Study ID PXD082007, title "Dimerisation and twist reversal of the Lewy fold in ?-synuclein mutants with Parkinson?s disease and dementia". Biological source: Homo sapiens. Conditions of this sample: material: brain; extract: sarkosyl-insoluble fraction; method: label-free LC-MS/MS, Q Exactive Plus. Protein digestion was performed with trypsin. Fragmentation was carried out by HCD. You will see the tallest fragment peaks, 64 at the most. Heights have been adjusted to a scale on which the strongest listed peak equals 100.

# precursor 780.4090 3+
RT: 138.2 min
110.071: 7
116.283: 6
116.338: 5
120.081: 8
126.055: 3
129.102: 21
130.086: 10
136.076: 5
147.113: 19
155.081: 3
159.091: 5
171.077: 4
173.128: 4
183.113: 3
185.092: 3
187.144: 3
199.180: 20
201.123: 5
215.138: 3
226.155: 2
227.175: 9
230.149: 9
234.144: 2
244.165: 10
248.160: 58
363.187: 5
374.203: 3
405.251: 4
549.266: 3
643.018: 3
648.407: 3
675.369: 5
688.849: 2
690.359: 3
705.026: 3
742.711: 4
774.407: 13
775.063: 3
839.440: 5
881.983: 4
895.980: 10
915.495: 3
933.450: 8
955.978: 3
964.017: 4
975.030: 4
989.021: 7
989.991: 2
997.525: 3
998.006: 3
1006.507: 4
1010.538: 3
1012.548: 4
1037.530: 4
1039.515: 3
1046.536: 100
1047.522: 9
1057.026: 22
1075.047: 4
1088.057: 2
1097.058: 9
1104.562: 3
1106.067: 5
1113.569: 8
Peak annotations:
m/z 147.113: y(1)+ +K
m/z 248.160: y(2)+ +T
m/z 363.187: y(3)+ +D
m/z 549.266: y(4)+ +W
m/z 955.978: y(16)++
m/z 1006.507: y(17)++ +T
m/z 1057.026: y(18)++ +T
m/z 705.026: y(18)+++
m/z 1113.569: y(19)++ +L
m/z 742.711: y(19)+++
m/z 227.175: b(2)+ +IL
m/z 690.359: b(12)++
m/z 839.440: b(15)++ +QVA
m/z 895.980: b(16)++ +L
m/z 989.021: b(17)++ +W
m/z 1046.536: b(18)++ +D
m/z 1097.058: b(19)++ +T
m/z 129.102: y(1)-H2O+
m/z 130.086: y(1)-NH3+
m/z 230.149: y(2)-H2O+
m/z 1104.562: y(19)-H2O++
m/z 1037.530: b(18)-H2O++
m/z 1088.057: b(19)-H2O++
m/z 199.180: a(2)+
m/z 774.407: precursor-H2O+++
m/z 187.144: LT-CO internal
m/z 215.138: LT internal
m/z 120.081: F immonium
m/z 159.091: W immonium
Potential peptides: {"ILTTGFSRMSERQVALWDTK": "confident"}
Mods: none; Elemental formula: C103H167N29O31S; Calculated monoisotopic mass: 2338.2104 Da; Explained intensity: 72%; Bonds covered: 10 of 19; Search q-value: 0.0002; From protein: Coronin-1A (CORO1A, P31146); Residues: 234-253; Measured neutral mass: 2338.205 Da